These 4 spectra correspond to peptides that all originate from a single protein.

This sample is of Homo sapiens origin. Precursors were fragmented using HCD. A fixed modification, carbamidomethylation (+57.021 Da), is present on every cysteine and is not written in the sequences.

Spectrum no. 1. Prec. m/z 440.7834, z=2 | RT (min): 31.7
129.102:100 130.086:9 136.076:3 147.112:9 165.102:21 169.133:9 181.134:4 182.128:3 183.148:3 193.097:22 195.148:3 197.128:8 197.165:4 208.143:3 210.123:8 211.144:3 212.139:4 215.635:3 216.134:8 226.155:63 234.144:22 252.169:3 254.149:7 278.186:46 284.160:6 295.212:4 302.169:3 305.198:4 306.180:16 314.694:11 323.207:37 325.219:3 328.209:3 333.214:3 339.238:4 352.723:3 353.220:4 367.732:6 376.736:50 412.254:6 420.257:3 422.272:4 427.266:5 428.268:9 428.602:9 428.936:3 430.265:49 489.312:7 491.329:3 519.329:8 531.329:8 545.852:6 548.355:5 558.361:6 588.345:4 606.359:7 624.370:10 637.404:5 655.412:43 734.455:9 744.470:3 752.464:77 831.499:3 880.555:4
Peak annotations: y1-H2O 129.102; y7 752.464; b2 226.155; y7(2+) 376.736; y4 430.265; y6 655.412; b3 323.207; y2 234.144; b3-NH3 306.180; y1-NH3 130.086; b7 734.455; internal PV-CO 169.133; y1 147.112; y2-H2O 216.134; internal PPKPV 519.329; b5-NH3 531.329; internal PV 197.128; internal PPKPVS 606.359; y4-H2O 412.254; b7(2+) 367.732; internal PVS 284.160; y5 558.361; y6-H2O 637.404; b5 548.355; b3-H2O 305.198; a3 295.212; internal PKPV 422.272; precursor 880.555; y6(2+) 328.209; y3 333.214; y4(2+) 215.635; b2-H2O 208.143; internal PPKP 420.257
Rank 1: KPPKPVSK
Chance of being right: 99%
Also possible: n/a

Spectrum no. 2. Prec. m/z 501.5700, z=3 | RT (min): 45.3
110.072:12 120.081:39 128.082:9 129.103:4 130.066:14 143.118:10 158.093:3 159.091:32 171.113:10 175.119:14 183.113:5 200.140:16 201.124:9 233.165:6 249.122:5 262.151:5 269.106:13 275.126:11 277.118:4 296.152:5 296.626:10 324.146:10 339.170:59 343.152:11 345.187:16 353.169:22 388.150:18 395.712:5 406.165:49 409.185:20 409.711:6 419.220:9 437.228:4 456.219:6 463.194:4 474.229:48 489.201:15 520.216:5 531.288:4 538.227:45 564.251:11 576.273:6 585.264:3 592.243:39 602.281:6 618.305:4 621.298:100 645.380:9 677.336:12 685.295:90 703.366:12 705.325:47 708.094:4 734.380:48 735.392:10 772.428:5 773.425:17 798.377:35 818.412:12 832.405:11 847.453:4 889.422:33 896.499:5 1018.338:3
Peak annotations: y5-CH4SO 621.298; y5 685.295; b3 406.165; y4-CH4SO 474.229; y6-CH4SO 734.380; b5 705.325; y4 538.227; b4 592.243; immonium F 120.081; y6 798.377; immonium W 159.091; b5(2+) 353.169; y3 409.185; b3-H2O 388.150; y3-CH4SO 345.187; y1 175.119; b2 269.106; immonium H 110.072; b6 818.412; y10-H2O(2+) 677.336; a4 564.251; y5(2+) 343.152; internal HH 275.126; internal HW 324.146; b4(2+) 296.626; b6(2+) 409.711; y2 262.151; y4-H2O 520.216; internal FE-CO 249.122; internal HW-CO 296.152; internal FE 277.118; internal HWL 437.228; y1-NH3 158.093
Rank 1: MHHWLLFEM[+15.9949]SR
Chance of being right: 99%
Also possible: n/a

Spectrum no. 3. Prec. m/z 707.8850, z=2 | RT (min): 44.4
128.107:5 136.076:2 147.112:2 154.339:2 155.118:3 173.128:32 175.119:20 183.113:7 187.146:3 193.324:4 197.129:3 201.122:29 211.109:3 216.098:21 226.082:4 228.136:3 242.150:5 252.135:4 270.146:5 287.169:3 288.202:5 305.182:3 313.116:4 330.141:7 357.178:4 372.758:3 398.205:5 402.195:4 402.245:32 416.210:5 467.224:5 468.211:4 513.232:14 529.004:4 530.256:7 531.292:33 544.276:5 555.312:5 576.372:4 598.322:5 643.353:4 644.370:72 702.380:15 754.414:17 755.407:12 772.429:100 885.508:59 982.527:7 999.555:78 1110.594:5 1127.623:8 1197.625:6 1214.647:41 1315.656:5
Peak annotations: y6 772.429; y8 999.555; y5 644.370; y7 885.508; y10 1214.647; y4 531.292; y3 402.245; a2 173.128; b2 201.122; internal SQ 216.098; y1 175.119; y6-H2O 754.414; b5-NH3 513.232; y6-NH3 755.407; y9 1127.623; y8-NH3 982.527; b2-H2O 183.113; internal SQN 330.141; b5 530.256; y10-NH3 1197.625; y9-H2O(2+) 555.312; y2 288.202; b3-H2O 270.146; internal LQ 242.150; b4 416.210; y9-NH3 1110.594; b4-H2O 398.205; internal LEN 357.178
Rank 1: VTSQNLQLENLR
Chance of being right: 99%
Also possible: n/a

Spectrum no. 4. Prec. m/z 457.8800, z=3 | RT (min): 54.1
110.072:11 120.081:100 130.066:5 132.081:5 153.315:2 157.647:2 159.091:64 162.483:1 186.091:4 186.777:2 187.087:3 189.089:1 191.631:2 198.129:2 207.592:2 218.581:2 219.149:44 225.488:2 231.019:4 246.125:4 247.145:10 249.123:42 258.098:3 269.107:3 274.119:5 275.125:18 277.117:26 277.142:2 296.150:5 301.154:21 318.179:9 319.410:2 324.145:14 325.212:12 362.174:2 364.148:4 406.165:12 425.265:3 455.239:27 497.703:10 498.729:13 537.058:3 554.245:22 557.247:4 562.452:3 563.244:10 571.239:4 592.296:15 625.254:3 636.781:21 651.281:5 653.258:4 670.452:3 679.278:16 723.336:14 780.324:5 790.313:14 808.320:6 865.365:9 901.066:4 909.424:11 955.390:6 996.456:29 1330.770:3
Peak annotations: immonium F 120.081; immonium W 159.091; a2 219.149; internal FE-CO 249.123; y7 996.456; y3 455.239; internal FE 277.117; y8-H2O(2+) 554.245; y9(2+) 636.781; internal HH 275.125; y4 592.296; internal HW 324.145; y5 723.336; y7(2+) 498.729; internal MHH 406.165; immonium H 110.072; y6 909.424; b2 247.145; y8(2+) 563.244; y2 318.179; internal SW 274.119; internal HW-CO 296.150; b6 780.324; internal SW-CO 246.125; internal FES 364.148; internal MH 269.107; y5(2+) 362.174
Rank 1: VFESWMHHWL
Chance of being right: 99%
Also possible: n/a

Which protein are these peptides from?
HLA class II histocompatibility antigen gamma chain (CD74, P04233).

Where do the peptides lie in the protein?
VTSQNLQLENLR (83-94), KPPKPVSK (99-106), VFESWMHHWL (180-189), MHHWLLFEMSR (185-195).

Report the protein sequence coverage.
12% of the protein: 36 of 296 residues.